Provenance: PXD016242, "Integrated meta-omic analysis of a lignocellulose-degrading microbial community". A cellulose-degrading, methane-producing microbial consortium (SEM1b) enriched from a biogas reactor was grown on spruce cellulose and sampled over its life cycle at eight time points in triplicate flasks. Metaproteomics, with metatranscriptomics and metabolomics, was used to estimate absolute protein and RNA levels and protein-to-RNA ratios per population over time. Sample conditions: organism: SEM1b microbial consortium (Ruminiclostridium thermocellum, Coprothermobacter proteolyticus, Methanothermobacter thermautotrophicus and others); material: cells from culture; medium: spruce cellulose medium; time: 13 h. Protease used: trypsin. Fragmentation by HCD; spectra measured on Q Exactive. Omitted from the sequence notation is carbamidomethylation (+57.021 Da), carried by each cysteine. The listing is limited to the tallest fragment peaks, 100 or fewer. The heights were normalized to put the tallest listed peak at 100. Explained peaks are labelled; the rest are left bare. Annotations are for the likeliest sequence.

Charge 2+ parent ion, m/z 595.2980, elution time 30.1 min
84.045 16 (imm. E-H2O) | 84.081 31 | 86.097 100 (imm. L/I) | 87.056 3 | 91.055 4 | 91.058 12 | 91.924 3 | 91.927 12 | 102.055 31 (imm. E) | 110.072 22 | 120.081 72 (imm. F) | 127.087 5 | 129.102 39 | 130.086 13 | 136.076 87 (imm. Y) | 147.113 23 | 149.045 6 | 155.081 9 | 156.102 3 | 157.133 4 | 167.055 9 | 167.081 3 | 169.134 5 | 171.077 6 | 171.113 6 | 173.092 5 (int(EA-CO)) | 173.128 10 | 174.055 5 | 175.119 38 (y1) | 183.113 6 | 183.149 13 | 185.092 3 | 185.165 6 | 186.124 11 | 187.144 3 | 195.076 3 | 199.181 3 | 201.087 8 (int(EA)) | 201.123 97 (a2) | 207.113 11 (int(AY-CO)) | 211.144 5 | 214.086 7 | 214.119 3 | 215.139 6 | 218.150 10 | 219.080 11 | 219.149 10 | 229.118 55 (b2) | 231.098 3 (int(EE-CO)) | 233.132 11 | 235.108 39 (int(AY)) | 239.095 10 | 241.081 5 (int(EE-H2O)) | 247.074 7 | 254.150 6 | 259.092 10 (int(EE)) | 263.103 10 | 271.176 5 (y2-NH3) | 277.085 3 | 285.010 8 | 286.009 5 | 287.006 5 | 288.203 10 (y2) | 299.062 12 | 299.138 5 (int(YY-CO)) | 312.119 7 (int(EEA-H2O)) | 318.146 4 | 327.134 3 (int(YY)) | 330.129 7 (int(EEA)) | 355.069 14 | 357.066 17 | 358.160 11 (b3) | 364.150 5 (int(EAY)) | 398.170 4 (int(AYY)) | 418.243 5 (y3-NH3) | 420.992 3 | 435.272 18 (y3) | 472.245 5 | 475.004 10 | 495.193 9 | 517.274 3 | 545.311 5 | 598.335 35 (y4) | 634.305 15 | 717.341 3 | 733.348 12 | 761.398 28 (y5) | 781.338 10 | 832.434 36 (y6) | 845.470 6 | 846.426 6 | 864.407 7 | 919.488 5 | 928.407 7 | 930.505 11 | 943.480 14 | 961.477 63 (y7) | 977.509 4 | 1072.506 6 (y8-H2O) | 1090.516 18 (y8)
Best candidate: VEEAYYFLR, probability 0.99
Mods: none
Elemental formula: C57H80N12O16
Mass error: -0.1 ppm
Intensity explained: 59%
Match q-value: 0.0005
Measured neutral mass: 1188.581 Da
Order not shown by the fragments: none